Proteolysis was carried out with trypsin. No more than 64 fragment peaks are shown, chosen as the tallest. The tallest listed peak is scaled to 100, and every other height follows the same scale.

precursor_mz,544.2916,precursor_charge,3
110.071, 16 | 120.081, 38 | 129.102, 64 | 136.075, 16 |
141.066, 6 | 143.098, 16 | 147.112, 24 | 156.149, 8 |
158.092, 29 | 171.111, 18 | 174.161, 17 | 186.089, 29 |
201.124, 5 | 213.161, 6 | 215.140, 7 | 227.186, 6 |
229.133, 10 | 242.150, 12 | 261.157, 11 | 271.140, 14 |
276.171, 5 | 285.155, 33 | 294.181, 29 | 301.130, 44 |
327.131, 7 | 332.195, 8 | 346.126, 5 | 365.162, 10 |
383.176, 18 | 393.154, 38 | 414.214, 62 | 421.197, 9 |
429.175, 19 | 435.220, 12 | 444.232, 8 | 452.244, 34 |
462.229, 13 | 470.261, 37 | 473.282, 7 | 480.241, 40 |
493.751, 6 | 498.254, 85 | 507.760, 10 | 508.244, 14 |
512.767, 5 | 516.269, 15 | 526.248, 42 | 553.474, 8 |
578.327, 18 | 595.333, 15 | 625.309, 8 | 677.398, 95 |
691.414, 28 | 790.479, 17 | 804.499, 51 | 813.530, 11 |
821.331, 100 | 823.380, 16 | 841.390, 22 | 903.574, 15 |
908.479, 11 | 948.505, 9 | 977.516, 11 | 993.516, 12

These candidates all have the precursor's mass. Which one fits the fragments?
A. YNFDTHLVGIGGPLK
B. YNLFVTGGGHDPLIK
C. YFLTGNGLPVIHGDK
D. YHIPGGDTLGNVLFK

YHIPGGDTLGNVLFK (D).

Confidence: 99%
Fragment annotation: {"immonium H": 110.071, "immonium F": 120.081, "y1-H2O": 129.102, "immonium Y": 136.075, "y1": 147.112, "internal GNV": 271.140, "y2-H2O": 276.171, "y2": 294.181, "b2": 301.130, "internal PGGD": 327.131, "b3": 414.214, "b8++": 421.197, "b6": 625.309, "y6": 677.398, "y7": 790.479, "b8-H2O": 823.380, "b8": 841.390}
Another precursor seems to contribute: NAVLLVFANK (2+, m/z 544.83): b2 186.089, y2 261.157, b3 285.155, y3 332.195, y5 578.327, y6 691.414, y7 804.499